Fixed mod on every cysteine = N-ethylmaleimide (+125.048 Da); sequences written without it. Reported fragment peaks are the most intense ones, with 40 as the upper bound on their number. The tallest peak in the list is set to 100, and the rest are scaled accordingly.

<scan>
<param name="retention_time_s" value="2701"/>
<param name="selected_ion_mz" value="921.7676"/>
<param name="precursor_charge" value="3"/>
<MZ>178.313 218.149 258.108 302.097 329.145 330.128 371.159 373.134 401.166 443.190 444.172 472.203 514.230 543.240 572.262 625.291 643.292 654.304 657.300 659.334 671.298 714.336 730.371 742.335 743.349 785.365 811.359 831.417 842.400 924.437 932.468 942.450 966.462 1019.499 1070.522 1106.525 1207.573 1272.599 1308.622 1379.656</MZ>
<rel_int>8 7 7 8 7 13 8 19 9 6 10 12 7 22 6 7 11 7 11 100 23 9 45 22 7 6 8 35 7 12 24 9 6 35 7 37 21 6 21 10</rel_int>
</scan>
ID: VDDAAAQASLGGADAAATTSSTTAPTGDAAK (99%)
PTMs: none | Calculated mass: 2762.2842 Da | Intensity explained: 81% | Bond coverage: 17 of 30 | Organism: Rhodotorula toruloides | Stretches of unproven order: V1-D3, S9-L10, G11-A16, P25-A29, A30-K31
Annotation: 659.334 (y7), 730.371 (y8), 1106.525 (y12), 831.417 (y9), 1019.499 (y11), 932.468 (y10), 671.298 (b7), 742.335 (b8), 543.240 (b6), 1207.573 (y13), 1308.622 (y14), 373.134 (internal DDAA), 330.128 (b3), 924.437 (b10-H2O), 472.203 (b5), 1379.656 (y15), 942.450 (b10), 401.166 (b4), 714.336 (a8), 302.097 (internal DDA), 811.359 (b9-H2O), 218.149 (y2), 258.108 (internal DAA), 329.145 (internal DAAA)

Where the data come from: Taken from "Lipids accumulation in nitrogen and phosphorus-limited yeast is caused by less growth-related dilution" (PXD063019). The study's record names Yarrowia lipolytica and Rhodotorula toruloides. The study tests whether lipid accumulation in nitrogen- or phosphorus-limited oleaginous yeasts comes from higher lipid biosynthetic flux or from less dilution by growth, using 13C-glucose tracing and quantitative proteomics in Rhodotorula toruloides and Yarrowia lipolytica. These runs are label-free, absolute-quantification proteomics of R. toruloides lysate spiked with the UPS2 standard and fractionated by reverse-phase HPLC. Conditions of this sample: strain: IFO0880; material: cells; method: label-free data-dependent acquisition, Orbitrap Fusion Lumos. Digestion of the proteins employed trypsin. Fragmented using HCD.